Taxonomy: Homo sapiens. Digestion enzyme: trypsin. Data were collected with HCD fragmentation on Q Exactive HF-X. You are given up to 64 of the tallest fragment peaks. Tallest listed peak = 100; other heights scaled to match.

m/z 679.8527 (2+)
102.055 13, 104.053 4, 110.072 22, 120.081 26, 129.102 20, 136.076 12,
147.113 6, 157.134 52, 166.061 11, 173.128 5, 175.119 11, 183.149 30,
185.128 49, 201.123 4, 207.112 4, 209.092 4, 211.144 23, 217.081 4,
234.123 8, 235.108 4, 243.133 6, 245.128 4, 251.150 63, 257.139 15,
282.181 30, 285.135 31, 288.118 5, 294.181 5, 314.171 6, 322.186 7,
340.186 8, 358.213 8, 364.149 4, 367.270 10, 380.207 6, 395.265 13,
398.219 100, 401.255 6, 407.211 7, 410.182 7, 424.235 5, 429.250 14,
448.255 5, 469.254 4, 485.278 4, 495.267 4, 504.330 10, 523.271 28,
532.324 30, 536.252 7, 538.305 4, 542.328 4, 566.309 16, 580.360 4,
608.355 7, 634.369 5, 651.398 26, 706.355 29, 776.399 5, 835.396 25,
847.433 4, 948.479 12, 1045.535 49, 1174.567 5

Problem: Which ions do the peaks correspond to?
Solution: {"E immonium": 102.055, "M immonium": 104.053, "a(2)": 157.134, "y(1)": 175.119, "b(2)": 185.128, "b(3)": 314.171, "LEP internal": 340.186, "y(3)": 407.211, "y(9) 2+": 523.271, "y(4)": 536.252, "y(6)": 706.355, "y(7)": 835.396, "y(8)": 948.479, "y(9)": 1045.535, "y(10)": 1174.567}

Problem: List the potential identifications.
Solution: ALEPLEGLETMR (prob. 0.99)

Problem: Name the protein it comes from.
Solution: DNA-3-methyladenine glycosylase (MPG, P29372), residues 183 to 194.